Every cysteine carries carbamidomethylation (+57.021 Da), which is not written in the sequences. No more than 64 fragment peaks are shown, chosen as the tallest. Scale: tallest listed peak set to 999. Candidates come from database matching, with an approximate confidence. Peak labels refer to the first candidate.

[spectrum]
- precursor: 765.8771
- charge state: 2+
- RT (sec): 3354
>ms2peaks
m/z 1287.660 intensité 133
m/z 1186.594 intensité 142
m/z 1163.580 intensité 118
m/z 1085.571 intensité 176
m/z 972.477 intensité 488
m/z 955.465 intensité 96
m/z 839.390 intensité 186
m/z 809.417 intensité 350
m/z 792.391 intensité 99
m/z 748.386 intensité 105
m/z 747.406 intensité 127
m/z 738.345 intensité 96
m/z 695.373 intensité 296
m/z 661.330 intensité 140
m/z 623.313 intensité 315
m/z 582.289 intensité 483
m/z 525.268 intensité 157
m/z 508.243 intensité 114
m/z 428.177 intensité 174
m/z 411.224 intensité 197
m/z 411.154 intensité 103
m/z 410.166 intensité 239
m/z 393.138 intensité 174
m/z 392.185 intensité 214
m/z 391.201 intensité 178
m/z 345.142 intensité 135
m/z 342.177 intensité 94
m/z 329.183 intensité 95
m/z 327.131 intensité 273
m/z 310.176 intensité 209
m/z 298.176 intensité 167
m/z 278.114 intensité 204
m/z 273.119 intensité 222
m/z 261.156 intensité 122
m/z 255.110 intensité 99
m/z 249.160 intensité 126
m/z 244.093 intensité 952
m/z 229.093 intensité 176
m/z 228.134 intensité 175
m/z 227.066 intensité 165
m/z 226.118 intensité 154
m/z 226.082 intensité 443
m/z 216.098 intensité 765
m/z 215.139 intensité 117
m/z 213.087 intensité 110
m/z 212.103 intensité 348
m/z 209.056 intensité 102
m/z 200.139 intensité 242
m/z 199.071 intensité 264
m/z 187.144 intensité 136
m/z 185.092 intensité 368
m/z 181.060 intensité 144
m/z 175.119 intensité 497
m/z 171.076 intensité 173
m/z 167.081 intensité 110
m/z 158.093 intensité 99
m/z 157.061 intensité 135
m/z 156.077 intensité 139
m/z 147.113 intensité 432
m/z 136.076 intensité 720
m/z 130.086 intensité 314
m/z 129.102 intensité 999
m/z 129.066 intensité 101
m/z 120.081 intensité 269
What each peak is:
* 129.102 = y1-H2O
* 130.086 = y1-NH3
* 136.076 = Imm-Y
* 147.113 = y1
* 187.144 = TL-CO internal
* 200.139 = NL-CO internal
* 215.139 = TL internal
* 216.098 = a2
* 226.082 = b2-H2O
* 227.066 = b2-NH3
* 228.134 = NL internal
* 244.093 = b2
* 255.110 = GNT-H2O internal
* 273.119 = GNT internal
* 278.114 = YN internal
* 310.176 = y2
* 327.131 = b3-H2O
* 345.142 = b3
* 391.201 = LYN internal
* 411.224 = y3
* 428.177 = b4-H2O
* 508.243 = y4-NH3
* 525.268 = y4
* 582.289 = y5
* 695.373 = y6
* 792.391 = y7-NH3
* 809.417 = y7
* 972.477 = y8
* 1085.571 = y9
* 1287.660 = y11
ID: NETTLYNLGNTYK, confident, 99%
Monoisotopic mass: 1529.7362 Da
Error: +2.3 ppm
Bond coverage: 11 of 12
Neutral mass: 1529.740 Da

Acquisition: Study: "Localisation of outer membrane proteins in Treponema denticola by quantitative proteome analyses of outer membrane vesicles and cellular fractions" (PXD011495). Organism of origin: Treponema denticola ATCC 35405. The sample: strain: ATCC 35405. The enzyme used for digestion was trypsin. Measurements were performed with Q Exactive as the instrument.